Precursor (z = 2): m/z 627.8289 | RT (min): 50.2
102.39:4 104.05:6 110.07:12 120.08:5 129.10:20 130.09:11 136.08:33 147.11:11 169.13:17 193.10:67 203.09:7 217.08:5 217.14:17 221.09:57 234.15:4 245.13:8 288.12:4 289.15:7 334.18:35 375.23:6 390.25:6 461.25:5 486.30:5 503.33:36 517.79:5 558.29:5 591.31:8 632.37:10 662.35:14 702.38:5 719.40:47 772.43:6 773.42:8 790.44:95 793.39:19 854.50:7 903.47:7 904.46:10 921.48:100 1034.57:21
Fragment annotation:
- y1 +K, 147.11
- y2 +S, 234.15
- y3 +R, 390.25
- y4 +L, 503.33
- y5 +E, 632.37
- y6 +S, 719.40
- y7 +A, 790.44
- y8 +M, 921.48
- y8^2+, 461.25
- y9 +I, 1034.57
- y9^2+, 517.79
- b2 +GY, 221.09
- b3 +I, 334.18
- y1-18, 129.10
- y1-17, 130.09
- y4-17, 486.30
- y6-17, 702.38
- y7-18, 772.43
- y7-17, 773.42
- y8-18, 903.47
- y8-17, 904.46
- a2, 193.10
- internal-MA, 203.09
- internal-SE, 217.08
- internal-IM-28, 217.14
- internal-IM, 245.13
- internal-ASE, 288.12
- imm M, 104.05
- imm Y, 136.08
Putative IDs:
1) GYIMASELRSK, 99%
Modified residues: none | Molecular formula: C54H91N15O17S | Calculated monoisotopic mass: 1253.6438 Da | Matched intensity: 86% | Bonds covered: 9 of 10 | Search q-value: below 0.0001 | From protein: Calmodulin-like protein 4 (Calml4, Q91WQ9) | Protein positions: 99-109 | Species: Mus musculus | Precursor neutral mass: 1253.643 Da

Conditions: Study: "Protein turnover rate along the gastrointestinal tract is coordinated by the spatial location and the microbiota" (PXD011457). Sample from Mus musculus. The sample: fraction: SAX fraction pH 11. The sample was digested using trypsin. Fragmentation method: HCD.